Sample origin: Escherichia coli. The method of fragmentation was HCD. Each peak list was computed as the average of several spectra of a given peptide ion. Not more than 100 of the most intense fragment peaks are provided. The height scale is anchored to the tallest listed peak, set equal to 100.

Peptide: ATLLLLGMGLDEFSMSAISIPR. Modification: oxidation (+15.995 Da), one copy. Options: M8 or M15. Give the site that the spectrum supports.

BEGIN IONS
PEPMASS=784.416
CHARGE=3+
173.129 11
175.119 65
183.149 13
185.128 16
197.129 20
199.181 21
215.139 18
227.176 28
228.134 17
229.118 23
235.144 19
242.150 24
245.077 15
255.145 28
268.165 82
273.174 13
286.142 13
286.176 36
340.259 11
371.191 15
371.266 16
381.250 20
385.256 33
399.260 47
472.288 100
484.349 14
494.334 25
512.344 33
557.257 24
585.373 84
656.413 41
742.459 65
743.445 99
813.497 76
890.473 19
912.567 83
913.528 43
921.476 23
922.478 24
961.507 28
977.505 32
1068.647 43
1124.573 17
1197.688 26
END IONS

The modification is located at M15, i.e. ATLLLLGMGLDEFSM(+15.99)SAISIPR. b8 at 813.497, y8 at 890.473 and y9 at 977.505 can be explained by M15 but not by M8.

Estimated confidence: almost certain, 98%
Ions assigned:
  175.119 y1
  185.128 int. AI
  197.129 int. TL-H2O
  199.181 int. LL-CO
  215.139 int. TL
  227.176 int. LL
  228.134 y4-NH3 2+
  229.118 int. LD
  245.077 int. DE
  255.145 y2-NH3
  268.165 b3-H2O
  286.142 int. GLD
  286.176 b3
  340.259 int. LLL
  371.266 a4
  381.250 b4-H2O
  385.256 y3
  399.260 b4
  472.288 y4
  484.349 a5
  494.334 b5-H2O
  512.344 b5
  585.373 y5
  656.413 y6
  743.445 y7
  813.497 b8
  890.473 y8
  977.505 y9
  1124.573 y10